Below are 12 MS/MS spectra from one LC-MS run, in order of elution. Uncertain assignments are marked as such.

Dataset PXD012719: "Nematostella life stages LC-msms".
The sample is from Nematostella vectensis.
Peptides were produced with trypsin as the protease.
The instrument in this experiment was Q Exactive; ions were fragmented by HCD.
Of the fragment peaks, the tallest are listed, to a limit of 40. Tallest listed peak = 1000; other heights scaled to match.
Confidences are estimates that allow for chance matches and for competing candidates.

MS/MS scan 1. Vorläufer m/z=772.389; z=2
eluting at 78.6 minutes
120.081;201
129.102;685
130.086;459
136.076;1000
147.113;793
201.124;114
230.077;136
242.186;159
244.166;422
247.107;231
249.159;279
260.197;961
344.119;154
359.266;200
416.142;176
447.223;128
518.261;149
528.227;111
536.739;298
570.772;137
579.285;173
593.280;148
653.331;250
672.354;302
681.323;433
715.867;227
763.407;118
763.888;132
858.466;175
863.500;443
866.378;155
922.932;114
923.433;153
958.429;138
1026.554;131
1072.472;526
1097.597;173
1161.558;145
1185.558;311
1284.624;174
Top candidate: none found
Observed mass: 1542.763 Da

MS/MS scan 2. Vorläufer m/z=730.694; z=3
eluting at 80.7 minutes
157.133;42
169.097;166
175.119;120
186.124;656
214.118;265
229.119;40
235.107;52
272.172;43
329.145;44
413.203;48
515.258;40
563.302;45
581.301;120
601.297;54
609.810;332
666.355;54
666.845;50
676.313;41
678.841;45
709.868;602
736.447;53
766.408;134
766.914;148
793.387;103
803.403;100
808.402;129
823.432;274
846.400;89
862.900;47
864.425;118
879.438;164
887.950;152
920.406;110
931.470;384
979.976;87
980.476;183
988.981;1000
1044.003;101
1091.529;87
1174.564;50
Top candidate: NVDSENISLGPGGR[+14.0157]GYGAWAR (favoured)
Observed mass: 2189.060 Da
Labelled peaks:
y1	175.12
a2	186.12
b2	214.12
b3	329.15
y11++	581.30
y12-NH3++	601.30
y12++	609.81
y13++	666.36
y14++	709.87
y15++	766.41
y15++ isotope	766.91
y16++	823.43
y17-NH3++	879.44
y17++	887.95
y18++	931.47
y19-H2O++	979.98
y19-NH3++	980.48
y19++	988.98

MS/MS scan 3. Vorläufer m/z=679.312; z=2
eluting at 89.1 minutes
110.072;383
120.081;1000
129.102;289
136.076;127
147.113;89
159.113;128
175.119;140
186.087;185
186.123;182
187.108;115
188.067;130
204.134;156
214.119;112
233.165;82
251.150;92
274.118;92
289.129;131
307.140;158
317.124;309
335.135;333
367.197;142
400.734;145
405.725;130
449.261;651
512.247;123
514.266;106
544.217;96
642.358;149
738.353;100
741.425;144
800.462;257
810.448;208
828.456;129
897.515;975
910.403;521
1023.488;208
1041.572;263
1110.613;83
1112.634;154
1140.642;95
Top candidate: [+43.0058]-GSFLGDSHFYGK (favoured)
Observed mass: 1356.609 Da
Labelled peaks:
imm H	110.07
imm F	120.08
y1-H2O	129.10
imm Y	136.08
y1	147.11
y2-H2O	186.12
y2-NH3	187.11
b2	188.07
y2	204.13
a3	307.14
b3-H2O	317.12
b3	335.14
y3	367.20
y9++	512.25
y4	514.27
y6	738.35
y8	910.40
y9	1023.49

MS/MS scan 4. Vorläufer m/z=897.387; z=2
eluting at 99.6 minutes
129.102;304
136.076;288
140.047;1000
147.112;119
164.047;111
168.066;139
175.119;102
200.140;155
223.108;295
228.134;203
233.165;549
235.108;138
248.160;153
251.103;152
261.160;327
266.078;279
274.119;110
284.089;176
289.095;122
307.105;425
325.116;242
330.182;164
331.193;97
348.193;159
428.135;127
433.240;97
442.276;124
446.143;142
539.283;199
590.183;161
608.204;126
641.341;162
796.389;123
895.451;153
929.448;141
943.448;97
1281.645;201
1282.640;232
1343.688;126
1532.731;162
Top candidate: DWEDTC[+57.0215]LEAC[+57.0215]APGLR with an M+1 precursor (uncertain); else KNKEGEYTC[+57.0215]M[+15.9949]C[+57.0215]QTK with an M+1 precursor (outside chance)
Observed mass: 1792.759 Da (M+1 peak)
Labelled peaks, taking the likeliest candidate:
y1	175.12
a2	274.12
y4	442.28

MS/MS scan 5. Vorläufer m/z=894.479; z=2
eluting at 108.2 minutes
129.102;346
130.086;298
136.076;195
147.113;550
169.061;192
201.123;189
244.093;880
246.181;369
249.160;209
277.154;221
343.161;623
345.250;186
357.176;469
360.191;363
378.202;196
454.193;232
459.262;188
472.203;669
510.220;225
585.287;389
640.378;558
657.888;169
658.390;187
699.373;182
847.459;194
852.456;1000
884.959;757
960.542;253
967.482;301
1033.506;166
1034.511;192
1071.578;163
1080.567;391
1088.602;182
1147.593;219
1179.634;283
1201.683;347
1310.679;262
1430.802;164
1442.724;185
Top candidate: LYTVMVIDPDAPSPIR with an M+1 precursor (secure)
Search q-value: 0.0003; Observed mass: 1786.943 Da (M+1 peak); Residues whose order the peaks leave open: L1-Y2, P9-D10, A11-R16
Labelled peaks:
imm Y	136.08
a2	249.16
b2	277.15
b3-H2O	360.19
b3	378.20
b4-H2O	459.26
y6	640.38
y8	852.46
y9	967.48
y10	1080.57
y11	1179.63
y12	1310.68

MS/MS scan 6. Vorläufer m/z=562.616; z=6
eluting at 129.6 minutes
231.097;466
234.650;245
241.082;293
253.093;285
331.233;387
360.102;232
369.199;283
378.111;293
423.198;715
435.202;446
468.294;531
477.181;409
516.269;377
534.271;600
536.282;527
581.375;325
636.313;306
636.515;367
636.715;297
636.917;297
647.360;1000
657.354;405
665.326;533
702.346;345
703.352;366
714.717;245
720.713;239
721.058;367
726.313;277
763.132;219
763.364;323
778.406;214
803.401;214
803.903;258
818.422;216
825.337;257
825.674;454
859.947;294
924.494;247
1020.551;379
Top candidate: ATEEDKAGNYEEALKLYEHGVEYFLHAIK with an M+3 precursor (probable)
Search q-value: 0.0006; Observed mass: 3369.652 Da (M+3 peak); Residues whose order the peaks leave open: A1-E11, E12-K15, Y17-E18, H19-V21, E22-F24, A27-K29
Labelled peaks:
y4++	234.65
y3	331.23
internal EHGV	423.20
y4	468.29
y5	581.38
y11++	657.35
y18+++	720.71
y13++	803.40
y13++ isotope	803.90
y14++	859.95
y8	1020.55

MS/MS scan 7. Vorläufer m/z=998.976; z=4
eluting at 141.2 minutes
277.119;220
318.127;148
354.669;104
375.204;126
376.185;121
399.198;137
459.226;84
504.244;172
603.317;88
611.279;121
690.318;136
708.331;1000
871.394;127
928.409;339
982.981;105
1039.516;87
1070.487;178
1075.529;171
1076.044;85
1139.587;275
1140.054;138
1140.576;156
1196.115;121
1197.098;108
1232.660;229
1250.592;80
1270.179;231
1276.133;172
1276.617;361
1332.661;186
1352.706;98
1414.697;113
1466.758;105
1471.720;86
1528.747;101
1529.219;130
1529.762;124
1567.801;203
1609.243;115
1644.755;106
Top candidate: VQFEVTAC[+57.0215]DN[+0.9840]YLC[+57.0215]LEALSLRDYFLAAGYPPDHDK with an M+1 precursor (favoured); else VQFEVTAC[+57.0215]DNYLC[+57.0215]LEALSLRDYFLAAGYPPDHDK with an M+2 precursor (outside chance)
Observed mass: 3991.875 Da (M+1 peak)
Labelled peaks, taking the likeliest candidate:
internal FE	277.12
y6++	354.67
b3	375.20
internal FEV	376.19
y3	399.20
b4	504.24
b5	603.32
y5	611.28
y6-H2O	690.32
y6	708.33
y7	871.39
y8	928.41
y17++	982.98
y18++	1039.52
y10	1070.49
y21++	1196.12
y22++	1276.13
y23++	1332.66
y25++	1471.72
y26++	1529.22
y27++	1609.24
y28++	1644.76

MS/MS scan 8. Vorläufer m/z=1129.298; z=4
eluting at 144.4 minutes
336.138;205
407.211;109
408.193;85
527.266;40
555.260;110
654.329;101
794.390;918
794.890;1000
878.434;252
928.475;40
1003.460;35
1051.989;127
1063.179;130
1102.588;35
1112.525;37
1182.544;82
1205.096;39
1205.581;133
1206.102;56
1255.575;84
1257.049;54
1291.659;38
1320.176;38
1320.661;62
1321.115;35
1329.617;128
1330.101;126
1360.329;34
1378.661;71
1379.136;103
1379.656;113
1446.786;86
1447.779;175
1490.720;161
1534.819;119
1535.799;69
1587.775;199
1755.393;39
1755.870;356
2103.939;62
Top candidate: MFGVTMDGNSVLC[+57.0215]HIHGFVPYFFVPAPPGFQEIHC[+57.0215]SLFR with an M+3 precursor (uncertain); else MFGVTMDGN[+0.9840]SVLC[+57.0215]HIHGFVPYFFVPAPPGFQEIHC[+57.0215]SLFR with an M+2 precursor (outside chance)
Observed mass: 4513.163 Da (M+3 peak)
Labelled peaks, taking the likeliest candidate:
b3	336.14
internal PYF	408.19
internal PYFF	555.26
internal PYFFV	654.33
y13++	794.39
y13++ isotope	794.89
y15++	878.43
b19++	1051.99
y20++	1205.10
b22++	1255.58
y12	1490.72
y13	1587.78
y15	1755.87

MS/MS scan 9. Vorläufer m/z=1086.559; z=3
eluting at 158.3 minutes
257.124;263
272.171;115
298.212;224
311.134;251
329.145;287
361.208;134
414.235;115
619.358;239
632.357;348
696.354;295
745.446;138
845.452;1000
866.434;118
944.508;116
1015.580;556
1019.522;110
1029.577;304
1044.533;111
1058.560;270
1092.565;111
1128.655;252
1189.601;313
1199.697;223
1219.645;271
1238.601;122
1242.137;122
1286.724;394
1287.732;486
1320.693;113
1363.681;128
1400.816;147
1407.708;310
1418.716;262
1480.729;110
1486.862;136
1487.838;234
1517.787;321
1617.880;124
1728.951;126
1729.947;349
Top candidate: LAIFSDKFQTGLDLEFN[+0.9840]KMNVPESFLPR (uncertain); else LAIFSDKFQ[+0.9840]TGLDLEFNKMNVPESFLPR (outside chance)
Observed mass: 3256.655 Da
Labelled peaks, taking the likeliest candidate:
y2	272.17
b3	298.21
y5	619.36
y7	845.45
y9	1058.56
y10	1189.60
b24++	1363.68
b13-H2O	1418.72
y25++	1480.73

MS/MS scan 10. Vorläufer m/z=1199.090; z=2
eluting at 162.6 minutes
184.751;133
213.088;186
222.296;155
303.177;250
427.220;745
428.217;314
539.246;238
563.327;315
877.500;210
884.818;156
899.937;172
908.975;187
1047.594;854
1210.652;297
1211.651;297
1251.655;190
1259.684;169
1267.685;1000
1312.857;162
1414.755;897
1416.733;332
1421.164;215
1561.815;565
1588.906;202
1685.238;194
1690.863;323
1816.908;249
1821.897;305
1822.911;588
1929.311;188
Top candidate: GSTETVMEFFGYGINSILFQR with an M+1 precursor (secure)
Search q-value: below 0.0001; Observed mass: 2396.165 Da (M+1 peak); Residues whose order the peaks leave open: G1-V6, G13-I14, N15-I17, L18-F19, Q20-R21
Labelled peaks:
y2	303.18
y4	563.33
y7	877.50
y9	1047.59
y10	1210.65
y10 isotope	1211.65
y11	1267.69
y12	1414.76
y13	1561.82
y14	1690.86
y15	1821.90
y15 isotope	1822.91

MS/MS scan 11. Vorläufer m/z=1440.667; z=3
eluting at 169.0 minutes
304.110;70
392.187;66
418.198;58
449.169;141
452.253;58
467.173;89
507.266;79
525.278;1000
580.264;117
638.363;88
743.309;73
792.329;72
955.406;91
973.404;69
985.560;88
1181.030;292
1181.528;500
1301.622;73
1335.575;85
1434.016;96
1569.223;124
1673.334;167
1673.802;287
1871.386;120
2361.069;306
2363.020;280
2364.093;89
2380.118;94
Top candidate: DSTYLYTEPISAIGFWIPLEDC[+57.0215]TTEN[+0.9840]GC[+57.0215]LWFIPGSHK with an M+1 precursor (uncertain)
Observed mass: 4318.979 Da (M+1 peak)
Labelled peaks:
b3	304.11
b4-H2O	449.17
b4	467.17
y5-H2O	507.27
y5	525.28
b5	580.26
y6	638.36
b8-H2O	955.41
b8	973.40
y20++	1181.53
y11	1301.62
y29++	1673.80

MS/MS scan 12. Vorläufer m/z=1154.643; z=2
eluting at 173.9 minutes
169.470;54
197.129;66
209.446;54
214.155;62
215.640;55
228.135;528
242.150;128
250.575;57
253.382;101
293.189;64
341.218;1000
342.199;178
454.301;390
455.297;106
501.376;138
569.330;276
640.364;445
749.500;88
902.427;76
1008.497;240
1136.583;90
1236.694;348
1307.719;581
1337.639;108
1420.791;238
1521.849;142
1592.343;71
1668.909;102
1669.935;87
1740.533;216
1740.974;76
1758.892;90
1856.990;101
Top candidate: [+43.0058]-AILLDAFTIAGSDEVTFILKK (probable)
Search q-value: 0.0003; Observed mass: 2307.271 Da; Residues whose order the peaks leave open: A1-I2, G11-V15, T16-F17, I18-K21
Labelled peaks:
b2	228.14
internal IAG	242.15
b3	341.22
internal LLD	342.20
b4	454.30
y4	501.38
b5	569.33
b6	640.36
y6	749.50
y11	1236.69
y12	1307.72
y13	1420.79
y14	1521.85
y15	1668.91